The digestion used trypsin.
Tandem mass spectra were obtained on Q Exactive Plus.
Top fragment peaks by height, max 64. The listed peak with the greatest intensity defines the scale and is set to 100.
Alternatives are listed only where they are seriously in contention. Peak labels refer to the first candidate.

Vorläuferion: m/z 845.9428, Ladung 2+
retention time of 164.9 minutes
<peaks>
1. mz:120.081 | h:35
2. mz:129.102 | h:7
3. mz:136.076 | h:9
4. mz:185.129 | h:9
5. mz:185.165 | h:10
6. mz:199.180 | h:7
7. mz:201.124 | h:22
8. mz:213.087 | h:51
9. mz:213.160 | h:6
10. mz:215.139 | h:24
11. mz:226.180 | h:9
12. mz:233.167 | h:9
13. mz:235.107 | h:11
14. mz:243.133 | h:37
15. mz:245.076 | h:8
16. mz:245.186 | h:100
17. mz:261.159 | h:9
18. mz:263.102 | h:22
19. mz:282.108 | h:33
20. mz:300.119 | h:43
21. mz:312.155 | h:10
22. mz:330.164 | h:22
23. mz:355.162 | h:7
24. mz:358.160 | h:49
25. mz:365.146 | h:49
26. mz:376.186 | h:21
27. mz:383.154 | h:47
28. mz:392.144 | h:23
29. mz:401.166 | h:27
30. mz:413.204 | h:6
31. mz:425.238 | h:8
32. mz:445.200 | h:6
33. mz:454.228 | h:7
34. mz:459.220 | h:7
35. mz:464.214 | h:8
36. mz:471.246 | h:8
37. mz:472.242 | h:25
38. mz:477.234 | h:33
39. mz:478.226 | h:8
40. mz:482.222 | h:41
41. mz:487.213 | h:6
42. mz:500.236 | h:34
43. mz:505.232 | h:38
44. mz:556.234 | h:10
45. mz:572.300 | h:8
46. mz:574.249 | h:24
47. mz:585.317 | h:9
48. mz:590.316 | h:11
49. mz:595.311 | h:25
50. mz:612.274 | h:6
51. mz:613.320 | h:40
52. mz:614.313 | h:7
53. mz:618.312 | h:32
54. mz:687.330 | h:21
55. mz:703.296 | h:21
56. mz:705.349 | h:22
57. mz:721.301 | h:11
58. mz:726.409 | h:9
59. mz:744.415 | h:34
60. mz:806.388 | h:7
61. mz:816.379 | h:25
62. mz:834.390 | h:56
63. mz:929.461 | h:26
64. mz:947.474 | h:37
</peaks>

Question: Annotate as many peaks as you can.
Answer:
245.186: y2
834.390: b7
213.087: int(PD)
358.160: b3
300.119: int(PDS)
613.320: int(PDSTVL)
505.232: b4
243.133: b2
947.474: b8
120.081: imm F
500.236: int(PDSTV)
744.415: y7
282.108: int(PDS-H2O)
477.234: a4
618.312: b5
401.166: int(PDST)
929.461: b8-H2O
816.379: b7-H2O
215.139: a2
392.144: int(EDF)
330.164: a3
201.124: int(LS)
263.102: int(DF)
705.349: b6
687.330: b6-H2O
376.186: int(DFL)
235.107: int(DF-CO)
590.316: a5
185.165: int(VL-CO)
233.167: int(FL-CO)
261.159: int(FL)
726.409: y7-H2O
245.076: int(ED)
487.213: b4-H2O
413.204: int(LPDS)
213.160: int(VL)

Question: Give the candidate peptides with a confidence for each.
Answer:
  IEDFLSELPDSTVLL | 99%

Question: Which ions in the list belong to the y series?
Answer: y2 and y7.